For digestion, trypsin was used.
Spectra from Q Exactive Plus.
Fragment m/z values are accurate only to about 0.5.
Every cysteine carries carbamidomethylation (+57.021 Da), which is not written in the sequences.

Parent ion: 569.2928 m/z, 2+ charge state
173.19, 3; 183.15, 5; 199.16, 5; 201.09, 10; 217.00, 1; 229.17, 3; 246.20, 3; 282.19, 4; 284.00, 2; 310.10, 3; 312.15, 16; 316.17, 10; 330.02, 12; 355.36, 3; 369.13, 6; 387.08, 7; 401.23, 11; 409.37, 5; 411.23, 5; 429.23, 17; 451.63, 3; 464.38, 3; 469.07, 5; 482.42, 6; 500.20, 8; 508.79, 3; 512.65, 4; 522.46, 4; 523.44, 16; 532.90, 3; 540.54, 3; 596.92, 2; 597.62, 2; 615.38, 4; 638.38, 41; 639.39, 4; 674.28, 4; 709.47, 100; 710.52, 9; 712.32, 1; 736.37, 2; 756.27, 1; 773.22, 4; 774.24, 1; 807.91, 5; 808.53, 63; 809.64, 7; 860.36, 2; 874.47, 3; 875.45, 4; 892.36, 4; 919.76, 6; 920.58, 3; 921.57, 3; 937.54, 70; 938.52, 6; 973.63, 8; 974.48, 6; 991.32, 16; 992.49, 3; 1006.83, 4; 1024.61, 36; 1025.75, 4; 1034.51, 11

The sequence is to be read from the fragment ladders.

A precursor at m/z 569.2928 with charge 2+ means a neutral mass of 1136.571 Da.

y ladder as read from the C-terminus, with water plus a proton (19.018) as the base:
y2 246.20: +227.18 = maybe A + R, or K/Q + V, or L/I + N; order not shown
y3 409.37: +163.17 = Y
y4 523.44: +114.07 = N
y5 638.38: +114.94 = D
y6 709.47: +71.09 = A
y7 808.53: +99.06 = V
y8 937.54: +129.01 = E
y9 1024.61: +87.07 = S
The gap from the last y ion to the whole peptide (MH+) is 112.97, which corresponds to L/I

b fragments, read from the N-terminus, starting with one proton (1.007):
b2 201.09: +200.08 = maybe A + E, or L/I + S, or T + V; order not shown
b3 330.02: +128.93 = E
b4 429.23: +99.21 = V
b5 500.20: +70.97 = A
b6 615.38: +115.18 = D
b8 892.36: +276.98 = maybe N + Y; order not shown
b9 991.32: +98.96 = V
Going from the last b ion to the whole peptide (MH+ minus water): 128.25 = K/Q

The matched peptide reads ISEVADNYVK and has a calculated mass of 1136.571 Da. Telling L from I or K from Q takes more than these masses.

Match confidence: 99%
Fragment matches:
- y2 +VK, 246.20
- y3 +Y, 409.37
- y4 +N, 523.44
- y5 +D, 638.38
- y6 +A, 709.47
- y6^2, 355.36
- y7 +V, 808.53
- y8 +E, 937.54
- y9 +S, 1024.61
- b2 +IS, 201.09
- b3 +E, 330.02
- b4 +V, 429.23
- b5 +A, 500.20
- b6 +D, 615.38
- b8 +NY, 892.36
- b9 +V, 991.32
- y2-17, 229.17
- b2-18, 183.15
- b3-18, 312.15
- b4-18, 411.23
- b5-18, 482.42
- b8-18, 874.47
- b8-17, 875.45
- b9-18, 973.63
- a2, 173.19
- a4, 401.23
- y5 13C, 639.39
- y6 13C, 710.52
- y7 13C, 809.64
- y8 13C, 938.52
- b9 13C, 992.49
- y9 13C, 1025.75